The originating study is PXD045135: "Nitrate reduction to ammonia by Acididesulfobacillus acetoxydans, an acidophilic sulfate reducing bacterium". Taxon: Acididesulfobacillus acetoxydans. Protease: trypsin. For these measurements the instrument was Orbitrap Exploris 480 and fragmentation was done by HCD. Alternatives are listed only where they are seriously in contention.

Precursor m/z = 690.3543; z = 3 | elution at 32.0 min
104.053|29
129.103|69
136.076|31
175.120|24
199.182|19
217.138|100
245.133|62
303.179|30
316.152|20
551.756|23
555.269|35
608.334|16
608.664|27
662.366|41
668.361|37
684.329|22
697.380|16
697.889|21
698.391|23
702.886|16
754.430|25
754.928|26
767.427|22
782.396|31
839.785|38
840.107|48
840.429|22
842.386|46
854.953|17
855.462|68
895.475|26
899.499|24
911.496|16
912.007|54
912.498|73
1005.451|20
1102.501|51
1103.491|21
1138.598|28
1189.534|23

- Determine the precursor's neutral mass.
  Subtract 1.00728 from the m/z and multiply the result by 3: 2068.041 Da.

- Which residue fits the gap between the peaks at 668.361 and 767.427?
  Between the peaks lies a gap of 99.066, matching valine (V), for which the residue mass is 99.068.

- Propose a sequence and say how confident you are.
  LADSPAIVLSPYGTYSMQR, 0.99

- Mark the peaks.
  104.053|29 immonium M
129.103|69 ?
136.076|31 immonium Y
175.120|24 y(1)
199.182|19 ?
217.138|100 ?
245.133|62 ?
303.179|30 y(2)
316.152|20 ?
551.756|23 y(9)++
555.269|35 ?
608.334|16 ?
608.664|27 ?
662.366|41 ?
668.361|37 b(7)
684.329|22 ?
697.380|16 ?
697.889|21 ?
698.391|23 ?
702.886|16 ?
754.430|25 ?
754.928|26 ?
767.427|22 b(8)
782.396|31 ?
839.785|38 ?
840.107|48 ?
840.429|22 ?
842.386|46 y(7)
854.953|17 ?
855.462|68 ?
895.475|26 ?
899.499|24 ?
911.496|16 ?
912.007|54 ?
912.498|73 ?
1005.451|20 y(8)
1102.501|51 y(9)
1103.491|21 ?
1138.598|28 ?
1189.534|23 y(10)

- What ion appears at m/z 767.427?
  What appears at m/z 767.427 is b(8), namely the first 8 residues (LADSPAIV), charge 1+.